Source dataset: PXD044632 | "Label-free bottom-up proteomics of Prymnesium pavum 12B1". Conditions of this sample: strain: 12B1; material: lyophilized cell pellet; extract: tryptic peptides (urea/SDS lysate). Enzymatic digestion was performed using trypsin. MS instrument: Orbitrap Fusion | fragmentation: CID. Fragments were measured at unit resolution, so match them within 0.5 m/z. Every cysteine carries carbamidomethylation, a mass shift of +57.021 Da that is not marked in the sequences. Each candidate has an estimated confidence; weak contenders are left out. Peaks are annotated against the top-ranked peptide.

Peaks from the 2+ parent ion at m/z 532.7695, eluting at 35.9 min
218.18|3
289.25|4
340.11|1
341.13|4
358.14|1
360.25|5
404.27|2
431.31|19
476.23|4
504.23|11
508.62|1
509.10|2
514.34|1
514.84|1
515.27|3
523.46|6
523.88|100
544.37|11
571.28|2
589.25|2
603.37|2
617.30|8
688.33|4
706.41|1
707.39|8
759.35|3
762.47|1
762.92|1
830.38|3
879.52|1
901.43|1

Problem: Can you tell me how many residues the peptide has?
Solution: 11 residues long.

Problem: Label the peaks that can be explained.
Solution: 218.18 -> y2, 289.25 -> y3, 360.25 -> y4, 431.31 -> y5, 544.37 -> y6, 707.39 -> y7, 358.14 -> b4, 340.11 -> b4-H2O, 341.13 -> b4-NH3, 504.23 -> b5-NH3, 617.30 -> b6-NH3, 688.33 -> b7-NH3, 759.35 -> b8-NH3, 830.38 -> b9-NH3, 523.88 -> prec-H2O^2

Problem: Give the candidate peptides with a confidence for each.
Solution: QGGDYIAAAAK
Posterior probability: 99%

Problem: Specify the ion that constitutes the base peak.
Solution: Identity of m/z 523.88: prec-H2O^2 - the whole peptide after loss of water.

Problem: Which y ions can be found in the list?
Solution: y2, y3, y4, y5, y6 and y7.

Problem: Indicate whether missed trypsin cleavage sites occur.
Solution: Zero.